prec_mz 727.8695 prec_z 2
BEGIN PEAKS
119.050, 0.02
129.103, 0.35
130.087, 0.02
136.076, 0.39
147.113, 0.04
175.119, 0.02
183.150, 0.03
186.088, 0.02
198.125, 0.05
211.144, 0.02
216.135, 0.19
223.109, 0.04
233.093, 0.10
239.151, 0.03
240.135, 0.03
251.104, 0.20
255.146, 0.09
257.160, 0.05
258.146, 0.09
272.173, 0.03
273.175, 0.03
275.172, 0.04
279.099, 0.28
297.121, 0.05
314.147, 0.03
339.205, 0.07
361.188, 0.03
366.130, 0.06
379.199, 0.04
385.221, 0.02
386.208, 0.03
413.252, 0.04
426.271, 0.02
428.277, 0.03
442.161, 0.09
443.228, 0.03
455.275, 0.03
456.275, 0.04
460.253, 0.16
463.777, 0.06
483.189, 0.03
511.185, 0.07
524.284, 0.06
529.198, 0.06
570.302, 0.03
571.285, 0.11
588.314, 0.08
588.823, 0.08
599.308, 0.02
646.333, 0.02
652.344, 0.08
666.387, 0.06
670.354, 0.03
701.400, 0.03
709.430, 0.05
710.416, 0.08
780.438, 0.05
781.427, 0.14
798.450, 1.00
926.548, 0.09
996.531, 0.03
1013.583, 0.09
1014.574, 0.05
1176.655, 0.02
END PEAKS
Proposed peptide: YDYSKPIQGQQK (confidence 0.99)
Modified residues: none; Precursor neutral mass: 1453.724 Da
Ion assignments:
798.450,y7
136.076,imm Y
129.103,y1-18
279.099,b2
251.104,a2
216.135,int. SK
460.253,y4
781.427,y7-17
571.285,y5-17
442.161,b3
258.146,y2-17
926.548,y8
1013.583,y9
652.344,int. PIQGQQ
588.314,y5
588.823,y10^2+
339.205,int. PIQ
511.185,b4-18
529.198,b4
524.284,int. PIQGQ
463.777,y8^2+
366.130,int. DYS
198.125,int. SK-18
257.160,y2-18
275.172,y2
147.113,y1
379.199,int. YSK
314.147,int. QGQ
183.150,int. PI-28
701.400,y6
361.188,int. YSK-18
386.208,y3-17
443.228,y4-17
130.087,y1-17
426.271,int. SKPI
646.333,y11^2+
1176.655,y10
186.088,int. QG
211.144,int. PI
385.221,y3-18

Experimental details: The sample under study is from Homo sapiens. Peptides were fragmented with HCD.